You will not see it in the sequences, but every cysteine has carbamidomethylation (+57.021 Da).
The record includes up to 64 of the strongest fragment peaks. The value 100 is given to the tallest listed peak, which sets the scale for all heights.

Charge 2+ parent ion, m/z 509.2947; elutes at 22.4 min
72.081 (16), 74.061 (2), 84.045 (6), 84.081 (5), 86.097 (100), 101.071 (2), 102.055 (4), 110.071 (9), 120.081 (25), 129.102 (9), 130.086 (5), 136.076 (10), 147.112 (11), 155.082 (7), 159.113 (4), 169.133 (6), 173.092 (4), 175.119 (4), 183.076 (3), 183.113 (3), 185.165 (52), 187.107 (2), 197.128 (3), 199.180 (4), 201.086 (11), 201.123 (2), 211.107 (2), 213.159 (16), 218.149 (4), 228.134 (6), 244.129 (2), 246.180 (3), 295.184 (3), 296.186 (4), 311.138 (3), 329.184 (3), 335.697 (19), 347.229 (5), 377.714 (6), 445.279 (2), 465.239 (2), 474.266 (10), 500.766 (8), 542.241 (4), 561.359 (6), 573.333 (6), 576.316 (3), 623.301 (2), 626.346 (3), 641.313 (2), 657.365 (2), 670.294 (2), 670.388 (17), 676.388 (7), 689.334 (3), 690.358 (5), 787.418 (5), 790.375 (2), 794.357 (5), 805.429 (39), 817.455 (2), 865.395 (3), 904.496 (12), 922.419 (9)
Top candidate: IVEDTLTVK (prob. 99%)
Formula: C45H80N10O16 | Calculated mass: 1016.5754 Da | Explained intensity: 56% | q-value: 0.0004 | Protein match: Arp2/3 complex 34 kDa subunit (NEZAVI_LOCUS15758, A0A9P0HSA6) | Location: 10-18 | Organism: Nezara viridula | Measured neutral mass: 1016.575 Da | Order not fixed by the main ion series: T5-L6
Peak identities:
- y1, 147.112
- y2, 246.180
- y3, 347.229
- y5, 561.359
- y6, 676.388
- y7, 805.429
- y8, 904.496
- b2, 213.159
- y1-H2O, 129.102
- y1-NH3, 130.086
- y7-H2O, 787.418
- a2, 185.165
- internal-TV-H2O, 183.113
- internal-TV, 201.123
- immonium V, 72.081
- immonium T, 74.061
- immonium E-H2O, 84.045
- immonium K-NH3, 84.081
- immonium L/I, 86.097
- immonium E, 102.055

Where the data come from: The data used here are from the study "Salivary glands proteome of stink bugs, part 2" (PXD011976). The sample originates from Nezara viridula. The sample: material: salivary glands; sex and stage: mature female; extract: soluble protein extract, trypsin digest. Cleavage enzyme: trypsin. Run on Q Exactive Plus.